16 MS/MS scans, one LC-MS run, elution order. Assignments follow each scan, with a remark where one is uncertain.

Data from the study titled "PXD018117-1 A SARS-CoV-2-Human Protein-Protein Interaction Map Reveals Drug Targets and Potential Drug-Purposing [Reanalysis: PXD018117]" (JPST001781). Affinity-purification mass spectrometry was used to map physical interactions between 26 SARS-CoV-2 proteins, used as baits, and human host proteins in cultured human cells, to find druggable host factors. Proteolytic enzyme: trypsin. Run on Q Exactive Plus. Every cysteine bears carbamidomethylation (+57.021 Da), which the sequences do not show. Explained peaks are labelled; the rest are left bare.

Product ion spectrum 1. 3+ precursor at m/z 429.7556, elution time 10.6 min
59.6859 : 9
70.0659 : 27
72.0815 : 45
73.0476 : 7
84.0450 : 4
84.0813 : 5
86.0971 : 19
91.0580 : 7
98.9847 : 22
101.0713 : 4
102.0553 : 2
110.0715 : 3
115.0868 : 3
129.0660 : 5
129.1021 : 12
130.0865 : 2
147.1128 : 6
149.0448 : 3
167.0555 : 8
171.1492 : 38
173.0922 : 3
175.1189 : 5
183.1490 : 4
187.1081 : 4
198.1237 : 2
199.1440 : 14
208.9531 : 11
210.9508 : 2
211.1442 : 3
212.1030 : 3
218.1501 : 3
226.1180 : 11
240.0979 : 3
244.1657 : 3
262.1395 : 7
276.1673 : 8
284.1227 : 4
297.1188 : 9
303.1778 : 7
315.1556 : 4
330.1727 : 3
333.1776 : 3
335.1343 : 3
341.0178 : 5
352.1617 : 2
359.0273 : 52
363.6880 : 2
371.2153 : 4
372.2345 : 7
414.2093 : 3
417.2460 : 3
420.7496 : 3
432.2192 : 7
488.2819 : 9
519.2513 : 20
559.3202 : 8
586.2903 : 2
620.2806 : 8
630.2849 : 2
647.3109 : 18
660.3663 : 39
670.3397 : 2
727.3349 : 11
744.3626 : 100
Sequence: no peptide assigned

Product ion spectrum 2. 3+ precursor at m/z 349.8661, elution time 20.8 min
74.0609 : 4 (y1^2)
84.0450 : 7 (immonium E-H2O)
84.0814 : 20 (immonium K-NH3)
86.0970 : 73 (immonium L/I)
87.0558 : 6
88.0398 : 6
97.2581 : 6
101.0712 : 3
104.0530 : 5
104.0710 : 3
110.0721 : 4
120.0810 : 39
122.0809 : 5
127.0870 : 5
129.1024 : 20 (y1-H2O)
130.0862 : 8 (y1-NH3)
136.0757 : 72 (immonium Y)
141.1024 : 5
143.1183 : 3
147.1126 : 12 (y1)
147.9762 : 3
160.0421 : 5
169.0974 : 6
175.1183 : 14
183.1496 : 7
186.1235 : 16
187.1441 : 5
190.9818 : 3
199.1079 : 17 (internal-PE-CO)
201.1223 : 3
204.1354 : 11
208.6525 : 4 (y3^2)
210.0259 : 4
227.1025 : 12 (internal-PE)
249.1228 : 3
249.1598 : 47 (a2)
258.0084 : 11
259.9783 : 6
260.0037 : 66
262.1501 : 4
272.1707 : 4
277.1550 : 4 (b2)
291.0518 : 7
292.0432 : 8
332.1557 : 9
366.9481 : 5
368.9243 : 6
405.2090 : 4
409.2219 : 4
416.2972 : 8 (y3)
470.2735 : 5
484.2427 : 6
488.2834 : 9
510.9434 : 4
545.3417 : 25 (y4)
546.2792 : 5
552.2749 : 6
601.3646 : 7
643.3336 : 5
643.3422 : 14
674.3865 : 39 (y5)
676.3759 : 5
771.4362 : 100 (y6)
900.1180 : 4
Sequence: YIPEELRK, 98%
Error: +0.4 ppm

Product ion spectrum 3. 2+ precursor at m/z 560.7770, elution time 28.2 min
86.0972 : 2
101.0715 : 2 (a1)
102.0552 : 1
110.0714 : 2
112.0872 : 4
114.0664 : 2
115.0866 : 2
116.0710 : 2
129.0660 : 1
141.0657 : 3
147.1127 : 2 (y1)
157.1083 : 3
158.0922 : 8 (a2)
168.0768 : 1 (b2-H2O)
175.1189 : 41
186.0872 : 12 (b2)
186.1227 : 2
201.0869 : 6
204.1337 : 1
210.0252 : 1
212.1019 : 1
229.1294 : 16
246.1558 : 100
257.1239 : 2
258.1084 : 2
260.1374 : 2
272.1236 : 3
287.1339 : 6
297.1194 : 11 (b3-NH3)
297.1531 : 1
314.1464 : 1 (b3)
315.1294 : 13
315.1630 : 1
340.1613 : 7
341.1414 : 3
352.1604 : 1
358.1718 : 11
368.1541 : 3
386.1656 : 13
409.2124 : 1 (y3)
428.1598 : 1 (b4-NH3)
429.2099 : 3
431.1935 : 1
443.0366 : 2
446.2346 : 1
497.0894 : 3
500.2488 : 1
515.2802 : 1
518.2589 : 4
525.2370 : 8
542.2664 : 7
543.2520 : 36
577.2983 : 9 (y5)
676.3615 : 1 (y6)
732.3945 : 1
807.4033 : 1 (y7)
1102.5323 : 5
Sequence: QGQMVPAFDK, 90%
Error: +1.0 ppm

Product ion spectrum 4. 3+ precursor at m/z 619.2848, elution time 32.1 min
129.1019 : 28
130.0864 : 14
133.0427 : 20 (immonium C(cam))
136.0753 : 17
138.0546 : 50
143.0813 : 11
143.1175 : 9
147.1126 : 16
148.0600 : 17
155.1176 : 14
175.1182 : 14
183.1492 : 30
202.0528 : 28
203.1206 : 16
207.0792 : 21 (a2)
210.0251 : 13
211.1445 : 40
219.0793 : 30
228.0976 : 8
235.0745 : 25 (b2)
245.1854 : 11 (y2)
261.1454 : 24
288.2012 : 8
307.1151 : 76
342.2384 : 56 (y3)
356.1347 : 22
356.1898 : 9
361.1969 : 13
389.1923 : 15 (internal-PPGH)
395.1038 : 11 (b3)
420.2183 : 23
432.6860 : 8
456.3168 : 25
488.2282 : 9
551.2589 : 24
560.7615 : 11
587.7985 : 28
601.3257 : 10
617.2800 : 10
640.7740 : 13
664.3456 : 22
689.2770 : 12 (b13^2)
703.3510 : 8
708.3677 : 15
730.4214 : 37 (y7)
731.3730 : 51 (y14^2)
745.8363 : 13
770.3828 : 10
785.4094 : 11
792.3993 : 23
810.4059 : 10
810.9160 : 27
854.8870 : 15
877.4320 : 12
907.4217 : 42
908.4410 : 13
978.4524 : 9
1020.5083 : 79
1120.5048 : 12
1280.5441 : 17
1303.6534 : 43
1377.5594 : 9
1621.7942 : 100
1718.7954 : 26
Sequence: M[Oxidation]SCGGGRPFCPPGHPLL, 90%
Error: -0.1 ppm

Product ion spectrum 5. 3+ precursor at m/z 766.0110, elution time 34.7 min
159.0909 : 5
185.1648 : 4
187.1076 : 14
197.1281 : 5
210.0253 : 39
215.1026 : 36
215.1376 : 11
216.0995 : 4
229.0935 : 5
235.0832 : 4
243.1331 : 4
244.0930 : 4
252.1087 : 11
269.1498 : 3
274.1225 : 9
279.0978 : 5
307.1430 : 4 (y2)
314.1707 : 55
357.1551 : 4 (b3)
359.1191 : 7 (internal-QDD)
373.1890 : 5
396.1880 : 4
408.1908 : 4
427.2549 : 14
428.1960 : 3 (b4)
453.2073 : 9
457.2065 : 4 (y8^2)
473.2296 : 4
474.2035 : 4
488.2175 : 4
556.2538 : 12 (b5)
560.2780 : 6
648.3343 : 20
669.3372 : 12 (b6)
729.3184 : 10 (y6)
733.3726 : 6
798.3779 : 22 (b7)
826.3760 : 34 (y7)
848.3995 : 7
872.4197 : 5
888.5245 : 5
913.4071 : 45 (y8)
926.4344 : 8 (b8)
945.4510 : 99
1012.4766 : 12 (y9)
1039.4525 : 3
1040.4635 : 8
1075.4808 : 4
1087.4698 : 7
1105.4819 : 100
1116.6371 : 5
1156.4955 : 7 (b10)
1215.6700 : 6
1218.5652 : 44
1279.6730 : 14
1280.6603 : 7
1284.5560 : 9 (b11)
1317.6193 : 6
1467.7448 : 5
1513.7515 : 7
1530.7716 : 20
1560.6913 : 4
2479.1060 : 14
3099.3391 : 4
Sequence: CPVAQLEQDDQVSPSSTFCK, 98%
Error: -1.6 ppm

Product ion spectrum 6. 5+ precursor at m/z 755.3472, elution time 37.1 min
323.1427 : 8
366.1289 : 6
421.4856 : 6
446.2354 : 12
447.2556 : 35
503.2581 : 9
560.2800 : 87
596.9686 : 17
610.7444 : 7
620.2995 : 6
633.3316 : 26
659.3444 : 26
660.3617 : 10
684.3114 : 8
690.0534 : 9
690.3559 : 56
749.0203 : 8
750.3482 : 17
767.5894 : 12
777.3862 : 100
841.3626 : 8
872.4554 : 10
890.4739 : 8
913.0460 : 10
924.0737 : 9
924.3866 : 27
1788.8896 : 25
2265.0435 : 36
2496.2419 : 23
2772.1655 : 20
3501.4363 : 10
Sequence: no peptide assigned

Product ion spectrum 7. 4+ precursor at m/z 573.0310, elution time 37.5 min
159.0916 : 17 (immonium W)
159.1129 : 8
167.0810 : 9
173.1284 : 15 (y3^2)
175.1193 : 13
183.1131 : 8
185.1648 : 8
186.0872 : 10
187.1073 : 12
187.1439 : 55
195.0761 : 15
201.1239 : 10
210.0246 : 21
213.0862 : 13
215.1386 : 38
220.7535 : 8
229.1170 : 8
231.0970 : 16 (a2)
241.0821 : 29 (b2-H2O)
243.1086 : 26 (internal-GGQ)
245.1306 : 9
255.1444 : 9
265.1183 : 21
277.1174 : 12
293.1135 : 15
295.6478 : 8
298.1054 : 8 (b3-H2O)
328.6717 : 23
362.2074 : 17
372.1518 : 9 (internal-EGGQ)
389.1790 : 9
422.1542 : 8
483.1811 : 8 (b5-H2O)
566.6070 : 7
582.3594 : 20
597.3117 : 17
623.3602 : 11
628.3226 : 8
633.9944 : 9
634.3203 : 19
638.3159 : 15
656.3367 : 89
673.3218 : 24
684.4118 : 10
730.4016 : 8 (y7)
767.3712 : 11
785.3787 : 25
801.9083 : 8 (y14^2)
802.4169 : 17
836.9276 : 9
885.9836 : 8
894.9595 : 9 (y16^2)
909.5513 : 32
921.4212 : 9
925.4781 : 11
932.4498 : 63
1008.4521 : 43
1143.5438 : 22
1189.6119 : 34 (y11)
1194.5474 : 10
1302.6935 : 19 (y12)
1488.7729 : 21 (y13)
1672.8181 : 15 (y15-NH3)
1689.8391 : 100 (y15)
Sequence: EEGGQVSNWLHNHANVGDVVK, 90%
Error: +0.6 ppm

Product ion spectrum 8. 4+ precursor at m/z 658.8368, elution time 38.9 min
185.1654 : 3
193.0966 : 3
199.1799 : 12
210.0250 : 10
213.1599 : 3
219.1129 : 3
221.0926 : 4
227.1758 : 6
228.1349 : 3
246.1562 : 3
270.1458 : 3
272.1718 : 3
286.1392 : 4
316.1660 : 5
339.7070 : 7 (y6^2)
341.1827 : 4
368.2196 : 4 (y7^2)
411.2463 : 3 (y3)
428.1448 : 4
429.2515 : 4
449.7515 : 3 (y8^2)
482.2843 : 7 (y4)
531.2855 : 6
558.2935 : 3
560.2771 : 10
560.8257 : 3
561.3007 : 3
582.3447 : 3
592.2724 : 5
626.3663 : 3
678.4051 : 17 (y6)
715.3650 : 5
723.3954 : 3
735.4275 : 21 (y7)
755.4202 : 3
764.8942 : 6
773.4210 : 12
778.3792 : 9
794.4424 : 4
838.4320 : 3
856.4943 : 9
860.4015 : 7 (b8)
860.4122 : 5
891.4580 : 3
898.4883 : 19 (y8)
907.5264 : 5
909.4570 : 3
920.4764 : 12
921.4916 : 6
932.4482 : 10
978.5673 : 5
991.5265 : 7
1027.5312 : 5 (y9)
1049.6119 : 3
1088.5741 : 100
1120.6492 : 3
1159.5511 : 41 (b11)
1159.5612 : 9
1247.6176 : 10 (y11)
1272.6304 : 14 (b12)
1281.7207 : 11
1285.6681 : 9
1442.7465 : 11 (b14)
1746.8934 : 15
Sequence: IAGHHSQEIDAILGYEYGPVAVHR, 90%
Error: -0.5 ppm

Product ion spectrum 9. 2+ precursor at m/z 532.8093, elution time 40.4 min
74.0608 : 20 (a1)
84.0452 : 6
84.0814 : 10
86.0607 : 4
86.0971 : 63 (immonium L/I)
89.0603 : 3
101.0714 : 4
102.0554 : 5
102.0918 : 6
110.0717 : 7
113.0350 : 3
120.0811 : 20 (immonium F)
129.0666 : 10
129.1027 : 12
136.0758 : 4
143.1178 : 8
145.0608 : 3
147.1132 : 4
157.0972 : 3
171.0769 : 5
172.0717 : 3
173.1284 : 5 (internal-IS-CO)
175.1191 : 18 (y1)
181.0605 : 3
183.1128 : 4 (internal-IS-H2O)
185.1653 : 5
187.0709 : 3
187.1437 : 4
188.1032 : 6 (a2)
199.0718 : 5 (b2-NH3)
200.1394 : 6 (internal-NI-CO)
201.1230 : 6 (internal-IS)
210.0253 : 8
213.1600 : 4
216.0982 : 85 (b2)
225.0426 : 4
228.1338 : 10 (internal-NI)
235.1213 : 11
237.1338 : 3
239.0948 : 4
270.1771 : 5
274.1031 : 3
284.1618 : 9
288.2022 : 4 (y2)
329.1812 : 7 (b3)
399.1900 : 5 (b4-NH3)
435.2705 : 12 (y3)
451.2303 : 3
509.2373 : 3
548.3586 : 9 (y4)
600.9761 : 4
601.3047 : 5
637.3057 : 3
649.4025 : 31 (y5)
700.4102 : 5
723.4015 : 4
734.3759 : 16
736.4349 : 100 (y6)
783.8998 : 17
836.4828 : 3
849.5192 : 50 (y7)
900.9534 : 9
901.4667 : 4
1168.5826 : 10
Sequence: TNISTIFIR, 99%
Error: +1.4 ppm

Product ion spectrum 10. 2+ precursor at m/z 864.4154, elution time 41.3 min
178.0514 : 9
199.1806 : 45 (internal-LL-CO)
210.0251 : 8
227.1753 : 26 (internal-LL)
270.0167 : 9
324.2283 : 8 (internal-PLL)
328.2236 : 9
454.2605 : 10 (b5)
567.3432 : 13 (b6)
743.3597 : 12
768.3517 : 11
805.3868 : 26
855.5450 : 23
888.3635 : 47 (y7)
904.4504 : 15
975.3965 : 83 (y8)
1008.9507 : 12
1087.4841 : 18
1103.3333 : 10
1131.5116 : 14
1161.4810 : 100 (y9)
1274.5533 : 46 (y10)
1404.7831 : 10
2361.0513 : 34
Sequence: VGSPLLWSPNEEEDR, 90%
Error: +0.0 ppm

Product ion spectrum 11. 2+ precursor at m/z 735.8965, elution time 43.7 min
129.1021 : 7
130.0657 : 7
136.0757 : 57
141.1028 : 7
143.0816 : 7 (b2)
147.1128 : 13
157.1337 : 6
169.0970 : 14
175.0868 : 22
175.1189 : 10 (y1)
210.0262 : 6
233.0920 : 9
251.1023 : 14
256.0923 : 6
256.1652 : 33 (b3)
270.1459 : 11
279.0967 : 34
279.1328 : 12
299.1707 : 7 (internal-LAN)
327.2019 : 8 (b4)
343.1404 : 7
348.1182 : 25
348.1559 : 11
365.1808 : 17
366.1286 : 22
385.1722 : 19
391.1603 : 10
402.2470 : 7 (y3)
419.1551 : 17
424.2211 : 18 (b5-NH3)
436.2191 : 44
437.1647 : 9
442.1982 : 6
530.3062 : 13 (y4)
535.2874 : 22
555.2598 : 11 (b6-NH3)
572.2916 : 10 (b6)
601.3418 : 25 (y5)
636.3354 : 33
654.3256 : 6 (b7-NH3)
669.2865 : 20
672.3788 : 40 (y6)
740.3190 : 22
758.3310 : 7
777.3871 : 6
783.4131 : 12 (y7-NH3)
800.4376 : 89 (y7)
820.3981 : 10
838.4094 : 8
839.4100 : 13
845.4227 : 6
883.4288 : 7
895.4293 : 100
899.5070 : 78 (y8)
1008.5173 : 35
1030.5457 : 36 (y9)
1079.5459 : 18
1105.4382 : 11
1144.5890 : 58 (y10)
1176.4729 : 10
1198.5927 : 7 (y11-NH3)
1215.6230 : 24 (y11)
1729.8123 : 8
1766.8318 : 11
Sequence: AALANMVQAAQNLR, 99%
Error: +0.8 ppm

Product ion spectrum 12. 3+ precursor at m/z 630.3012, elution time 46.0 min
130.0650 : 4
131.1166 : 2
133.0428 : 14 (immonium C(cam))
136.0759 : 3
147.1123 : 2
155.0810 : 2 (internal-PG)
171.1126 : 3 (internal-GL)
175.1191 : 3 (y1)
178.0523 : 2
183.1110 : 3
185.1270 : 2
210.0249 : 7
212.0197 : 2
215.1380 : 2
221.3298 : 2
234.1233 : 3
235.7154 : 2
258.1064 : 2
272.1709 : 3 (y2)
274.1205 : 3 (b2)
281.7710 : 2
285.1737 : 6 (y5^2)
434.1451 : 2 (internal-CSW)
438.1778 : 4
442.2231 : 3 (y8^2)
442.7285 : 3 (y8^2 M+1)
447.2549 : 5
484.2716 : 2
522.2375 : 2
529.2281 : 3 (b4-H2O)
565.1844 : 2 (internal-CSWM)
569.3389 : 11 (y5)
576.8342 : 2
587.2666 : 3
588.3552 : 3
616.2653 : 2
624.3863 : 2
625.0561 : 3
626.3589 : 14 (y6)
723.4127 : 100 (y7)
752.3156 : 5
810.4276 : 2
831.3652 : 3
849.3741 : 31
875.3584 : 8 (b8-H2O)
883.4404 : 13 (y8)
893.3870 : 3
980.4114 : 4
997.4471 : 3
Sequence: ICSWMGTGLCPGPLSPR, 90%
Error: +1.3 ppm

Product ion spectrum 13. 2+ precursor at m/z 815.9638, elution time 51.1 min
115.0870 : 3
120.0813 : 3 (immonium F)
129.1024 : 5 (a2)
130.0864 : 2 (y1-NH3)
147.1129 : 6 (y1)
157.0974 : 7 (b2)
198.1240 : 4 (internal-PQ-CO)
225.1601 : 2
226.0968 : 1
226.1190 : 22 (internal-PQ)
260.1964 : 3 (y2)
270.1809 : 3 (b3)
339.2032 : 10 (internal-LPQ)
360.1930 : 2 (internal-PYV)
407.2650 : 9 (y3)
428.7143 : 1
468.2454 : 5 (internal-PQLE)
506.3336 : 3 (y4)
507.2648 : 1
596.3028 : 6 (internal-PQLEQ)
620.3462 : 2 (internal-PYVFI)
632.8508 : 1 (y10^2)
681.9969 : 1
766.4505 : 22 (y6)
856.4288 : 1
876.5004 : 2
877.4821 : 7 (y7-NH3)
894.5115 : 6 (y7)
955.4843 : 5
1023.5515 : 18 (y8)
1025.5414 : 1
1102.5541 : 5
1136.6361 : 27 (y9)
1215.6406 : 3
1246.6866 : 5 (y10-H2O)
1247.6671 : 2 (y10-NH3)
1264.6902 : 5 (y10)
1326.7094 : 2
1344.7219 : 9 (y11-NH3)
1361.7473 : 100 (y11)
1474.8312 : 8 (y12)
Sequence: GVLPQLEQPYVFIK, 99%
Error: +0.0 ppm

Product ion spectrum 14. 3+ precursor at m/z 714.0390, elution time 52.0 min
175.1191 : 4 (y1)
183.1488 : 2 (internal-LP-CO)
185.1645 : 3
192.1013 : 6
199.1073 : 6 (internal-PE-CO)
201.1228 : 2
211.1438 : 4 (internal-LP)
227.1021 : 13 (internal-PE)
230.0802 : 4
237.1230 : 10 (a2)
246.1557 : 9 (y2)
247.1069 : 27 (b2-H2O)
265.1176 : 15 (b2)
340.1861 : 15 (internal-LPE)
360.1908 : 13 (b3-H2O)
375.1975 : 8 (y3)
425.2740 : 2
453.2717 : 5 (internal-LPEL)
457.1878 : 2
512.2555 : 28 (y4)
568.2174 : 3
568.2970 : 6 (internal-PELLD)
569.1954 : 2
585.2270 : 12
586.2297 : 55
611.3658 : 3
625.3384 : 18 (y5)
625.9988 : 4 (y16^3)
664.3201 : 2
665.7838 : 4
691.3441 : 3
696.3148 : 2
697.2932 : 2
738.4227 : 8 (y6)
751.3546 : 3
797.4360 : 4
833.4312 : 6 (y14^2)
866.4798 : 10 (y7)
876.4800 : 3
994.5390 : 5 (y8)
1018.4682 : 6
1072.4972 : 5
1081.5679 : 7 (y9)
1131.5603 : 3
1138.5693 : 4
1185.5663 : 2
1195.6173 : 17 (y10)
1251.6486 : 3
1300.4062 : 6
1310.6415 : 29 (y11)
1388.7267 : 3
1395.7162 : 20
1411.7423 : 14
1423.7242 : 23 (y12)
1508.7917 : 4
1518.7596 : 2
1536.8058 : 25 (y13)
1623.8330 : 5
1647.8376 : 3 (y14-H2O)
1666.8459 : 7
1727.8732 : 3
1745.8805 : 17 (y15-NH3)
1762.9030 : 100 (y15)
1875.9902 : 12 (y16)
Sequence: YTLPELLDNSQQLIHEAR, 99%
Error: -0.4 ppm

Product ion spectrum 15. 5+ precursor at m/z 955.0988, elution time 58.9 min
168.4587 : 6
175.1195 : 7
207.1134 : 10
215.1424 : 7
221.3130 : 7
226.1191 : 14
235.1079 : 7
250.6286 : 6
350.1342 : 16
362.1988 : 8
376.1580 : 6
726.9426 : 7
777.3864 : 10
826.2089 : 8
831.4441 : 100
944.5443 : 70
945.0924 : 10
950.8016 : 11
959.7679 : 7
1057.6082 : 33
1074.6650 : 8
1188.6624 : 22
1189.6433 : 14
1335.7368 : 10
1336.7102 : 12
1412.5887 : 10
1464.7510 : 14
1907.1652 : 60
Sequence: no confident match

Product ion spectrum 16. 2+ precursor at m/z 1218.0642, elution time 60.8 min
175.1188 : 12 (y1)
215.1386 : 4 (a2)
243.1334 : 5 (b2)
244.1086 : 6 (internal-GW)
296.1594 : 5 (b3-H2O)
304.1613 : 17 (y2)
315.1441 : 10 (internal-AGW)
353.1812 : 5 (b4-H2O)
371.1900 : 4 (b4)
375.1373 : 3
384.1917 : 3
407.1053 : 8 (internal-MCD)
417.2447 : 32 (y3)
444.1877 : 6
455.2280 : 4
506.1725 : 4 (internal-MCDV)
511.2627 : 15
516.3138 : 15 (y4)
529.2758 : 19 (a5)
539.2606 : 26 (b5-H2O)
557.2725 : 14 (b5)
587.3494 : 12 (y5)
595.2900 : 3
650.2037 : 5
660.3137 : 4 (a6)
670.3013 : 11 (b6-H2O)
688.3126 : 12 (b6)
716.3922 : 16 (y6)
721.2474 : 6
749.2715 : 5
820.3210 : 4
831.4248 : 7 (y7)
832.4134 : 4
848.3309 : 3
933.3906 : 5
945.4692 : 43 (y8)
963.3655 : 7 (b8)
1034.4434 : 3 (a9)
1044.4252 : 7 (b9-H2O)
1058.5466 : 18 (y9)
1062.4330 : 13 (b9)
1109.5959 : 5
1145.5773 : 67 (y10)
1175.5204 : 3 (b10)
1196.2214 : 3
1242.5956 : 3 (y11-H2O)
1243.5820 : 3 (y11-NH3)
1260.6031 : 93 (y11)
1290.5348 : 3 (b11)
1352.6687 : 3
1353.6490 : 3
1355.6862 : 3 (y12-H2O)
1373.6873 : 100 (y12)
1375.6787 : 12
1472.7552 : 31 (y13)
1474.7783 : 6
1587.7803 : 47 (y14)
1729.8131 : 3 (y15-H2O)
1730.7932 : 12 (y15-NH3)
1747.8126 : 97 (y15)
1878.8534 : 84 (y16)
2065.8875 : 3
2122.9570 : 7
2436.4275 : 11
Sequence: ELAGWMCDVLDSINDEAVIER, 99%
Error: -0.3 ppm